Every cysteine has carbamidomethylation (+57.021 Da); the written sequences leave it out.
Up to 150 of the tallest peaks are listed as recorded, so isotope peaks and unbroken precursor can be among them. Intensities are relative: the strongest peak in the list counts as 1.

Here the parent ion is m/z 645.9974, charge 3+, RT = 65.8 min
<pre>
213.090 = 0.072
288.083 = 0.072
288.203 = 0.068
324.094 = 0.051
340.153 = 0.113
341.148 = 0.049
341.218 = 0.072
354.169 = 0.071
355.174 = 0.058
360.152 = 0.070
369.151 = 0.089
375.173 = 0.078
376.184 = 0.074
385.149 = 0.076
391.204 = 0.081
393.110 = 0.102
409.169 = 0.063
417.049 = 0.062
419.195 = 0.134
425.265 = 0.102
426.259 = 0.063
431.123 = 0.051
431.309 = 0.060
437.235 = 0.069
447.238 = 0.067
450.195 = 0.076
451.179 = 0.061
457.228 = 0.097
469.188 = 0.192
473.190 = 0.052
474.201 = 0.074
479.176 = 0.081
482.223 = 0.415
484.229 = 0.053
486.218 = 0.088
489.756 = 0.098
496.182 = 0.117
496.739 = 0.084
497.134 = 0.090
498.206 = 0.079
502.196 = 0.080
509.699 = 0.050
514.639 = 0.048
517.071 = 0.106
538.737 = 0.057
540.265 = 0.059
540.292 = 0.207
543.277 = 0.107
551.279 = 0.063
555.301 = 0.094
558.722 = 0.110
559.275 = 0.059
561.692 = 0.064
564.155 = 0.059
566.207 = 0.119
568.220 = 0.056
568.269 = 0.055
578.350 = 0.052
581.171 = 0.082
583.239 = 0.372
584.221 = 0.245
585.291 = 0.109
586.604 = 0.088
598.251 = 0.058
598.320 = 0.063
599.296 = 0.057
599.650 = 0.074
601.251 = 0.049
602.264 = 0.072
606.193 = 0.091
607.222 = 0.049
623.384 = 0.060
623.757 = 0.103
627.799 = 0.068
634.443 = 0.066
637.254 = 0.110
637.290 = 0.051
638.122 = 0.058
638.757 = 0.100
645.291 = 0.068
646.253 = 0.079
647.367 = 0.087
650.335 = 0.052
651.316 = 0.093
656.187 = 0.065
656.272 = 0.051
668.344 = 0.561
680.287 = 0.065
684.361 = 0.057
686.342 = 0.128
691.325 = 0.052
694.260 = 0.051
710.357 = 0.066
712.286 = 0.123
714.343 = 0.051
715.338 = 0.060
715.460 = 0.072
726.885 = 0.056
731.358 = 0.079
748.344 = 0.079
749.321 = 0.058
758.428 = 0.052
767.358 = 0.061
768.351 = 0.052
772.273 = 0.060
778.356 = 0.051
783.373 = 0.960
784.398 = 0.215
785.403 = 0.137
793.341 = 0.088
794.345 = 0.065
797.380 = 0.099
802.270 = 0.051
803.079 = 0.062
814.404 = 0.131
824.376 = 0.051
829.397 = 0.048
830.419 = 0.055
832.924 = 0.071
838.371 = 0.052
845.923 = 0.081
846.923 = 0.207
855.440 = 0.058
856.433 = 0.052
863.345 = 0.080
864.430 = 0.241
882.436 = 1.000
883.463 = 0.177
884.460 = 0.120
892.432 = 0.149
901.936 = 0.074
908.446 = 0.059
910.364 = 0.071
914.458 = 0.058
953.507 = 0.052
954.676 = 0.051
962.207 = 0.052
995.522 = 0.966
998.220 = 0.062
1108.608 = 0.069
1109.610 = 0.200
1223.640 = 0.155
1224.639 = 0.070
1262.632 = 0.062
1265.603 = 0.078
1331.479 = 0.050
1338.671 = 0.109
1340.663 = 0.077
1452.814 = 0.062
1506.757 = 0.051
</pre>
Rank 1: VQQELDDLLVDQDHLR
Conf.: 99%
Not ruled out: none
Modifications: none
Formula: C82H134N24O30
Calculated mass: 1934.9698 Da
Mass error: +0.3 ppm
Backbone bonds with an ion: 10 of 15
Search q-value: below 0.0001
Source protein: Myosin-9 (LOC116046725, A0A8D0A284)
Position in protein: 1436-1451
Precursor neutral mass: 1934.970 Da
Fragment matches: y2 (288.203); y3 (425.265); y4 (540.292); y5 (668.344); y6 (783.373); y7 (882.436); y8 (995.522); y9 (1108.608); y10 (1223.640); y11 (1338.671); b5 (598.320); y5-H2O (650.335); y5-NH3 (651.316); y7-H2O (864.430); y8-NH3(2+) (489.756); y14-H2O(2+) (845.923); int(LDDL) (457.228); int(ELDD) (473.190); int(QELD) (486.218); y10 isotope (1224.639)

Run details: The digesting enzyme was trypsin. For these measurements the instrument was timsTOF Pro.